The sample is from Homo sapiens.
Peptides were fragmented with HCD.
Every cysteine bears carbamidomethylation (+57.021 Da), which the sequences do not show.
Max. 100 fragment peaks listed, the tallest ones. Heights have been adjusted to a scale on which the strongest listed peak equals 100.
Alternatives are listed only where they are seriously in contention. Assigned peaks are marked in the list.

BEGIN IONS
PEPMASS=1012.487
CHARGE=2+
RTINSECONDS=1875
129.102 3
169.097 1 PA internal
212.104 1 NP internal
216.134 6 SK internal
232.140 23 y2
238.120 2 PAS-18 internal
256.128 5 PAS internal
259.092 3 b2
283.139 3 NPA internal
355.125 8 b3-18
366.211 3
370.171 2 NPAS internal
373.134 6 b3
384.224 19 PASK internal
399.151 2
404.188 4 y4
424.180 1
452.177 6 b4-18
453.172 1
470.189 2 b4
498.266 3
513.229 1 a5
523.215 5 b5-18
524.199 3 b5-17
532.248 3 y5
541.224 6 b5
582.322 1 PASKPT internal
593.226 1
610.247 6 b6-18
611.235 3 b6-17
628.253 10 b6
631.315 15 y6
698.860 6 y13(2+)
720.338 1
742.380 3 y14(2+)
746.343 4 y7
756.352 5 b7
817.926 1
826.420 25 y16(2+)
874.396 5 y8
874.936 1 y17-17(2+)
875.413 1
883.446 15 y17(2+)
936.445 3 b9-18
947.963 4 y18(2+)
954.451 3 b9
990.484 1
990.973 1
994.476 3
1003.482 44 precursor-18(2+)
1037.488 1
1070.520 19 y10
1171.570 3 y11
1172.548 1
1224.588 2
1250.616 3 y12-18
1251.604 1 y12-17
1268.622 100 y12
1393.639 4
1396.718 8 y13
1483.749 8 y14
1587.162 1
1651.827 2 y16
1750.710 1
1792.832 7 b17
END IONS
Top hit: EENPASKPTPVQDVQGDGR
Chance of being right: 99%
Other candidates: -
Mods: none
Calculated monoisotopic mass: 2022.9607 Da
Intensity explained: 92%
Backbone bonds with an ion: 15 of 18
Precursor neutral mass: 2022.959 Da